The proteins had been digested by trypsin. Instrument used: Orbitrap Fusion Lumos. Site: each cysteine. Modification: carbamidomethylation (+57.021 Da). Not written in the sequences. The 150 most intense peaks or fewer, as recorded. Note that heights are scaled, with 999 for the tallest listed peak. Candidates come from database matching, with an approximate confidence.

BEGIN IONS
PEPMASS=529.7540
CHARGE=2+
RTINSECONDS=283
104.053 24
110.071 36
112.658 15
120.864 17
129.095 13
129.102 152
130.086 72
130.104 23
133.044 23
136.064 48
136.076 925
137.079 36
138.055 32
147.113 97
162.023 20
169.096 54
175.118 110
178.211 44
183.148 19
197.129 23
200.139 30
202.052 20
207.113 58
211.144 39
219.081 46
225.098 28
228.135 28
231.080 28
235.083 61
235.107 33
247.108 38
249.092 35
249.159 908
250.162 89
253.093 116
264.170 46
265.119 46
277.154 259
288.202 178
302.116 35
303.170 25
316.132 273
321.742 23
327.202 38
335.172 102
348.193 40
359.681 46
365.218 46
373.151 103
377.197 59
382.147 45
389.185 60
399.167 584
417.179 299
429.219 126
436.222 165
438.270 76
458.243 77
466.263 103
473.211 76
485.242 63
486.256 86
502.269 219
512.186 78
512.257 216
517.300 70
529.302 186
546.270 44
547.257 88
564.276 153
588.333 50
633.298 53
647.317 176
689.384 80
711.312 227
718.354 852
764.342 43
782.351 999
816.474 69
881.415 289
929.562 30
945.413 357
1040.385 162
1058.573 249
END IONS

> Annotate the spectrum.
104.053 is imm. M, 129.102 is y1-H2O, 130.086 is y1-NH3, 130.104 is y1-H2O iso1, 136.076 is imm. Y, 137.079 is imm. Y iso1, 147.113 is y1, 207.113 is internal YA-CO, 219.081 is internal AM[Oxidation], 235.107 is internal YA, 249.159 is a2, 250.162 is a2 iso1, 277.154 is b2, 335.172 is y3, 348.193 is b3, 436.222 is y4, 473.211 is y8++, 546.270 is y5-H2O, 547.257 is y5-NH3, 564.276 is y5, 647.317 is y6-CH4SO, 711.312 is y6, 718.354 is y7-CH4SO, 764.342 is y7-H2O, 782.351 is y7, 881.415 is y8-CH4SO, 945.413 is y8

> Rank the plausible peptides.
LYAM[Oxidation]QTGMK, very high

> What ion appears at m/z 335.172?
m/z 335.172: y3, the last 3 residues (GMK), charge 1+.

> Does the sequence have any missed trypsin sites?
None were missed.

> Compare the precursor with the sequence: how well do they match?
With a calculated m/z of 529.7541, the error comes to -0.2 ppm.